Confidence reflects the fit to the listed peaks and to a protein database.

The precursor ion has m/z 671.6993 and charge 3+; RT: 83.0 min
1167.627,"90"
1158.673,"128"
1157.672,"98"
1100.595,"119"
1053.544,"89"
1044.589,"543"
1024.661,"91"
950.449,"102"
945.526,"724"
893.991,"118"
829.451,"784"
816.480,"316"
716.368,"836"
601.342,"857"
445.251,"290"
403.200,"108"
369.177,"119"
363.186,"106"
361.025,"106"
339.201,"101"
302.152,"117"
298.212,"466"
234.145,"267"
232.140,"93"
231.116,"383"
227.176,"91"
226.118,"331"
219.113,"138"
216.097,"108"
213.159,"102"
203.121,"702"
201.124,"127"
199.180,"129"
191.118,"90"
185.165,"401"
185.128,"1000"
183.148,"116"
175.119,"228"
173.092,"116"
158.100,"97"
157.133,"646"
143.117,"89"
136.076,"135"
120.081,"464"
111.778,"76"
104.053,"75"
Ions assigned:
ion	m/z
y1 +R	175.119
y2 +G	232.140
y4 +NV	445.251
y6 +GV	601.342
y7 +D	716.368
y8 +L	829.451
y11 +GTI	1100.595
b2 +MV	231.116
b3 +A	302.152
b4 +T	403.200
b11-H2O	1053.544
a2	203.121
int(PQI)	339.201
imm M	104.053
Call: MVATPQITAGTILDGVNVGR
Est. probability: 99%
Mods: none
Molecular formula: C86H149N25O28S
Precursor mass error: +1.8 ppm
Bond coverage: 10 of 19
Organism: Mus musculus
Measured neutral mass: 2012.076 Da
Order taken from the database: M1-V2, P5-A9, G10-I12, G15-V16, N17-V18

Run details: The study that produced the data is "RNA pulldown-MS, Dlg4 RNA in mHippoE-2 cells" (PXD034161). The sample is from Mus musculus. Sample details: strain: mHippoE-2; material: hippocampal cell line lysate; extract: RNA pulldown, streptavidin-agarose, biotin elution. Peptides were generated by digestion with trypsin. Run on Q Exactive HF.